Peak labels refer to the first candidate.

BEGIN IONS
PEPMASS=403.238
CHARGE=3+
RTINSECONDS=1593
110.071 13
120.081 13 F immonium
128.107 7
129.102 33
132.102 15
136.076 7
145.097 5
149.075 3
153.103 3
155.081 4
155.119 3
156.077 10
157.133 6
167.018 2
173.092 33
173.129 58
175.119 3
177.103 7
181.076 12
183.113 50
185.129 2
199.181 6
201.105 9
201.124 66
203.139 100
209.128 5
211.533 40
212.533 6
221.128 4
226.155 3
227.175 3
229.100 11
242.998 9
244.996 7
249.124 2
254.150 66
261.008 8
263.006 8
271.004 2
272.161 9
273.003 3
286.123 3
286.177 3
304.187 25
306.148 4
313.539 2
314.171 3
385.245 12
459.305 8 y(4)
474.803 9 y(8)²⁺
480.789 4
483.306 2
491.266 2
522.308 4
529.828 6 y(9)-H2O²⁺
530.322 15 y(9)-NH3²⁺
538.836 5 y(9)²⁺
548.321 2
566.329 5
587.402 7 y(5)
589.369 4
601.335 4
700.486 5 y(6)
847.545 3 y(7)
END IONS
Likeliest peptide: MQTFLKGKRV
Confidence: 0.90
Modifications: none; Formula: C54H94N16O13S; Theoretical neutral mass: 1206.6907 Da; Explained intensity: 9%; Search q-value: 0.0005; Protein: Inositol-tetrakisphosphate 1-kinase (ITPK1, Q13572); Species: Homo sapiens

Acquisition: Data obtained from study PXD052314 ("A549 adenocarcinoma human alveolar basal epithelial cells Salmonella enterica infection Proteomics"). Species listed for the study: Escherichia coli and Homo sapiens. The sample: strain: A549; material: cells. No digest: the peptides were measured without adding a protease. Tandem mass spectra were obtained on Orbitrap Exploris 480 by means of HCD fragmentation.